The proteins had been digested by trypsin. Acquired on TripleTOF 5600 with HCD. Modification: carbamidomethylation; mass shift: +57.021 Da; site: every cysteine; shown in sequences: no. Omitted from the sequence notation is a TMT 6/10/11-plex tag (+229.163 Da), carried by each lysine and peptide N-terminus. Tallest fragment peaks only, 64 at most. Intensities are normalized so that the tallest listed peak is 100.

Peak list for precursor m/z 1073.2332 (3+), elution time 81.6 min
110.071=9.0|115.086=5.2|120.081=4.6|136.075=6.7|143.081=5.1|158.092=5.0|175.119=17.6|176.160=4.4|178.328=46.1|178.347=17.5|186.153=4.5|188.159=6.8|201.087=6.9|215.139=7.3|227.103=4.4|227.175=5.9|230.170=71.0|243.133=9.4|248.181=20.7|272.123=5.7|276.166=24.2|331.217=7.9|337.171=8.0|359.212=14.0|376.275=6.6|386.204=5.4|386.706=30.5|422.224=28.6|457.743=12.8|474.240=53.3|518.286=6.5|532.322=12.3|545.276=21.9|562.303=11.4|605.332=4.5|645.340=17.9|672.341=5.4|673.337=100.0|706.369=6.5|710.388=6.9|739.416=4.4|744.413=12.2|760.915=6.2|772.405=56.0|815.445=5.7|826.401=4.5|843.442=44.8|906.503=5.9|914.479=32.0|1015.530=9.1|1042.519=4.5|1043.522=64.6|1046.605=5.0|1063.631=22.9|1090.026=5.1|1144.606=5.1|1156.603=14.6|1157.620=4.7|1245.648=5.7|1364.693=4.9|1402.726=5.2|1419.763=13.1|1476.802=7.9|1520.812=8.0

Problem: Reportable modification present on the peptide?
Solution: No, there is none to report.

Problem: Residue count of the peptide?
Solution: Length: 26 residues.

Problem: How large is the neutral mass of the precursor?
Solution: The calculation (m/z − 1.00728) × 3 returns 3216.678 Da.

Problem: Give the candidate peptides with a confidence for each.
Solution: EDAQVAAEILEIADTPSGDKTSLETR (almost certain)

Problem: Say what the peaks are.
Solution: 673.337 is b4; 230.170 is tag ion; 1043.522 is b8; 772.405 is b5; 474.240 is b2; 843.442 is b6; 914.479 is b7; 276.166 is y2; 1063.631 is y7; 545.276 is b3; 645.340 is a4; 175.119 is y1; 1156.603 is b9; 359.212 is b1; 1419.763 is y11; 532.322 is y7++; 744.413 is a5; 243.133 is EI internal; 1015.530 is a8; 1520.812 is y12; 331.217 is a1; 215.139 is EI-CO internal; 201.087 is AE internal; 710.388 is y11++; 706.369 is y6; 760.915 is y12++; 227.175 is IL internal; 272.123 is AAE internal; 815.445 is a6; 115.086 is AA-CO internal; 1402.726 is y11-NH3; 143.081 is AA internal; 158.092 is y1-NH3; 1046.605 is y7-NH3; 605.332 is y5

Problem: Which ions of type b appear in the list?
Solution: b1, b2, b3, b4, b5, b6, b7, b8 and b9.